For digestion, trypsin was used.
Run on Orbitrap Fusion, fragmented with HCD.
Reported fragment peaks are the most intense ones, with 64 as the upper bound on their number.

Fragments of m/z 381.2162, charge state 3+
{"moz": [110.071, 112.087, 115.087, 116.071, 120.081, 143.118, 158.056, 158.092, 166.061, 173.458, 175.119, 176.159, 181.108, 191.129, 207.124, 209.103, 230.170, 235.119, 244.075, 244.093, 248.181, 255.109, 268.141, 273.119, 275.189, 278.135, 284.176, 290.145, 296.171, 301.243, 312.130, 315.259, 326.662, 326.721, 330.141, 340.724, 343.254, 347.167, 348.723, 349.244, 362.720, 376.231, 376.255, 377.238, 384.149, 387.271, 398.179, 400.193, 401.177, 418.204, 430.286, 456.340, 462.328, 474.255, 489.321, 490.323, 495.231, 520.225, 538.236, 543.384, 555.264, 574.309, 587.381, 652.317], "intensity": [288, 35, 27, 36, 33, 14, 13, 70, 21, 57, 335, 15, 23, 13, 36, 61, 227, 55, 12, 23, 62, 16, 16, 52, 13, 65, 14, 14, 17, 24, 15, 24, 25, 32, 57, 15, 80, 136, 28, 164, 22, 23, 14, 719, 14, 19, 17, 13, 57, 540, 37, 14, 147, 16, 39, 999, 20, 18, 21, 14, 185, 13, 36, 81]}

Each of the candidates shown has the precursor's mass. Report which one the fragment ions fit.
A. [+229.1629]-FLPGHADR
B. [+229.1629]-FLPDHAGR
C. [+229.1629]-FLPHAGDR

It is C, [+229.1629]-FLPHAGDR.

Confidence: 99%
Peak annotations: imm H (110.071); imm R-NH3 (112.087); imm F (120.081); y1-NH3+ (158.092); y1+ (175.119); internal HA-CO (181.108); internal PH-CO (207.124); internal HA (209.103); tag ion (230.170); internal PH (235.119); internal AGD (244.093); y2-NH3+ (273.119); y5++ (278.135); y2+ (290.145); y6++ (326.662); y3-NH3+ (330.141); y3+ (347.167); a1+ (349.244); b4++ (362.720); b1+ (377.238); y4-H2O+ (400.193); y4-NH3+ (401.177); y4+ (418.204); a2+ (462.328); b2+ (490.323); y5-NH3+ (538.236); y5+ (555.264); b3+ (587.381); y6+ (652.317)